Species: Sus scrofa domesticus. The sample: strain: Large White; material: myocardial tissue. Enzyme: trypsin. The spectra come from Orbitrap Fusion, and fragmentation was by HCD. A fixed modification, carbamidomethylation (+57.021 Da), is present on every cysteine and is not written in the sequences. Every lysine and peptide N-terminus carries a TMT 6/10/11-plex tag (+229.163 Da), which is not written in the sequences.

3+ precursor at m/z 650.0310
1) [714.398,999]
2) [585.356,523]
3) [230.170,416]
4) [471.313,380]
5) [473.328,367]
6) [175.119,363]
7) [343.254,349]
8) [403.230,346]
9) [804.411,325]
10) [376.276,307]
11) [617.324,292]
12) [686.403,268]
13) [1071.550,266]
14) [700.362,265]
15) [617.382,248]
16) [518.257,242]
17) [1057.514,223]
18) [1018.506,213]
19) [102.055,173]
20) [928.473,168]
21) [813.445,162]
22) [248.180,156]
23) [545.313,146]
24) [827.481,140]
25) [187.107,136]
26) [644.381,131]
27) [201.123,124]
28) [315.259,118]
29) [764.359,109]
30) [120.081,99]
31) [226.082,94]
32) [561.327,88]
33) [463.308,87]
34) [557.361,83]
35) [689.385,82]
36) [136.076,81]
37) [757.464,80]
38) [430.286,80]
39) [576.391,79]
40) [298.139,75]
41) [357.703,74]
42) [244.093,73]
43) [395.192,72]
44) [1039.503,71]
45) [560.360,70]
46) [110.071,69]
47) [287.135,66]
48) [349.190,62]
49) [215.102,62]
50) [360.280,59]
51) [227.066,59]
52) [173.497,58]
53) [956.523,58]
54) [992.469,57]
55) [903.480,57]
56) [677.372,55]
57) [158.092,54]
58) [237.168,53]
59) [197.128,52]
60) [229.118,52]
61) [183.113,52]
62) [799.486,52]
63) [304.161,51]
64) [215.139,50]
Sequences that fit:
1) ISMQDVDLSLGSPK 0.99
Calculated monoisotopic mass: 1947.0753 Da; Share of listed intensity explained: 27%; Cleavages seen: 11 of 13; Order taken from the database: L8-L10
Peaks accounted for:
1) [714.398,999] ?
2) [585.356,523] ?
3) [230.170,416] cleaved tag
4) [471.313,380] ?
5) [473.328,367] y2
6) [175.119,363] ?
7) [343.254,349] b1
8) [403.230,346] ?
9) [804.411,325] b5
10) [376.276,307] y1
11) [617.324,292] ?
12) [686.403,268] ?
13) [1071.550,266] ?
14) [700.362,265] ?
15) [617.382,248] y4
16) [518.257,242] ?
17) [1057.514,223] ?
18) [1018.506,213] b7
19) [102.055,173] ?
20) [928.473,168] ?
21) [813.445,162] ?
22) [248.180,156] ?
23) [545.313,146] ?
24) [827.481,140] ?
25) [187.107,136] ?
26) [644.381,131] ?
27) [201.123,124] ?
28) [315.259,118] a1
29) [764.359,109] ?
30) [120.081,99] ?
31) [226.082,94] ?
32) [561.327,88] b3
33) [463.308,87] ?
34) [557.361,83] ?
35) [689.385,82] b4
36) [136.076,81] ?
37) [757.464,80] ?
38) [430.286,80] b2
39) [576.391,79] ?
40) [298.139,75] ?
41) [357.703,74] ?
42) [244.093,73] ?
43) [395.192,72] ?
44) [1039.503,71] ?
45) [560.360,70] y3
46) [110.071,69] ?
47) [287.135,66] ?
48) [349.190,62] ?
49) [215.102,62] ?
50) [360.280,59] ?
51) [227.066,59] ?
52) [173.497,58] ?
53) [956.523,58] ?
54) [992.469,57] ?
55) [903.480,57] b6
56) [677.372,55] ?
57) [158.092,54] ?
58) [237.168,53] y2^2
59) [197.128,52] ?
60) [229.118,52] ?
61) [183.113,52] ?
62) [799.486,52] y6-18
63) [304.161,51] ?
64) [215.139,50] ?
Another precursor seems to contribute: LQNEIEDLM(+15.99)VDVER [z=3] - y1 175.12, y2 304.16, y3 403.23, b2 471.31, y4 518.26, b3 585.36, y5 617.32, b4 714.40, y6 764.36, b5 827.48, b6 956.52, y8 992.47, b7 1071.55